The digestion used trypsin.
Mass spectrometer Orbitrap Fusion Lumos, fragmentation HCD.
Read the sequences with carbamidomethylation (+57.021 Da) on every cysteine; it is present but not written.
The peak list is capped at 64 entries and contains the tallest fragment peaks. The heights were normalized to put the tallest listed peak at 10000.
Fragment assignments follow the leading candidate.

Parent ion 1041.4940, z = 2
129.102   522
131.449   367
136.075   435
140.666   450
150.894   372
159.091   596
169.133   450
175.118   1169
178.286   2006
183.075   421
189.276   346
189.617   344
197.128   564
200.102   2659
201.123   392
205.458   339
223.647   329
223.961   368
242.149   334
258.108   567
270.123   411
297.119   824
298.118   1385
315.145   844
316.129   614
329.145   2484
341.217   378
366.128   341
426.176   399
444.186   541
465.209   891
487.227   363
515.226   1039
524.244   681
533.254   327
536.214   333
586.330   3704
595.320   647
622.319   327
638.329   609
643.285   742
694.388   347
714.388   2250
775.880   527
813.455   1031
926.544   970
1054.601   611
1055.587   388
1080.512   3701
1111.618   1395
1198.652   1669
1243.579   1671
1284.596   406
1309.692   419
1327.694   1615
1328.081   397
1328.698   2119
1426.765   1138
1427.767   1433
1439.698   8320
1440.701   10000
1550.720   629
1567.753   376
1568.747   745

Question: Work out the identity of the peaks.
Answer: y1 +R (175.118), y4 +SFD (524.244), y9 (1080.512), y10 +Y (1243.579), y12 +PV (1439.698), y13 +Q (1567.753), b2 +AQ (200.102), b3 +E (329.145), b4 +W (515.226), b5 +Q (643.285), y13-NH3 (1550.720), b2-NH3 (183.075), a4 (487.227), QEW-H2O internal (426.176), QEW internal (444.186), immonium Y (136.075), immonium W (159.091), y12 13C (1440.701)

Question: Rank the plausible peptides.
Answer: AQEWQPVYPMSQLSFDR (prob. 0.99)

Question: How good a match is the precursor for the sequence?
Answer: Calculated m/z 1041.4911 implies an error of +2.8 ppm.

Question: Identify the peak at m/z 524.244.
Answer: The ion y4 gives the peak at m/z 524.244; it corresponds to the last 4 residues (SFDR), charge 1+.